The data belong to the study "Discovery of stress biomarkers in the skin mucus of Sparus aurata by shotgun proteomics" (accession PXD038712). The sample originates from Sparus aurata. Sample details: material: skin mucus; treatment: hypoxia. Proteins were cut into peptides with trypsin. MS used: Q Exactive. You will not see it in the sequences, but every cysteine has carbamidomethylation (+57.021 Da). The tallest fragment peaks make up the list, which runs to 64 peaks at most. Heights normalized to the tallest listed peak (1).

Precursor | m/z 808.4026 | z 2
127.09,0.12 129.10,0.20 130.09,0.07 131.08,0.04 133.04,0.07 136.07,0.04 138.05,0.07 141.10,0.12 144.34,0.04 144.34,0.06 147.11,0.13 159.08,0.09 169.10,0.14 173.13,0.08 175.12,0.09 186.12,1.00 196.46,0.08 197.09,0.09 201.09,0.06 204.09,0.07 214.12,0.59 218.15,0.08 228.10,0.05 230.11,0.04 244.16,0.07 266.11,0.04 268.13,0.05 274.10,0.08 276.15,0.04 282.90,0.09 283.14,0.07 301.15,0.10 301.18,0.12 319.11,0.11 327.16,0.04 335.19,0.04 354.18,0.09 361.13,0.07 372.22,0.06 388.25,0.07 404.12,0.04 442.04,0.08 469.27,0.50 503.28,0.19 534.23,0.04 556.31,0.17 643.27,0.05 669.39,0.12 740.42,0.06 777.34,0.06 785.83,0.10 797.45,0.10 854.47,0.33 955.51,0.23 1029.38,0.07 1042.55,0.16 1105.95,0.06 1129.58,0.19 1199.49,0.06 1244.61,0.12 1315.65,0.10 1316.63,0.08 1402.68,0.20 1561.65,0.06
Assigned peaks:
mz,ion
129.10,y1-H2O
130.09,y1-NH3
131.08,internal SA-CO
141.10,internal PA-CO
147.11,y1
159.08,internal SA
169.10,internal PA
186.12,a2
197.09,b2-NH3
214.12,b2
244.16,y2
274.10,internal SAD
283.14,b3-H2O
301.15,b3
301.18,y3
354.18,b4-H2O
361.13,internal SADS
372.22,y4
469.27,y5
556.31,y6
669.39,y7
740.42,y8
797.45,y9
854.47,y10
955.51,y11
1042.55,y12
1129.58,y13
1244.61,y14
1315.65,y15
1402.68,y16
Suggested sequence: NVSADSSTGGALSPAGPK
Probability: 0.99
Modifications: none; Calculated monoisotopic mass: 1614.7849 Da; Precursor error: +3.5 ppm; Intensity explained: 70%; Protein: La ribonucleoprotein 4B (LARP4B, A0A671Z4U9); Residues: 558-575; Species: Sparus aurata; Neutral mass: 1614.791 Da; Residues the ladder does not order: N1-V2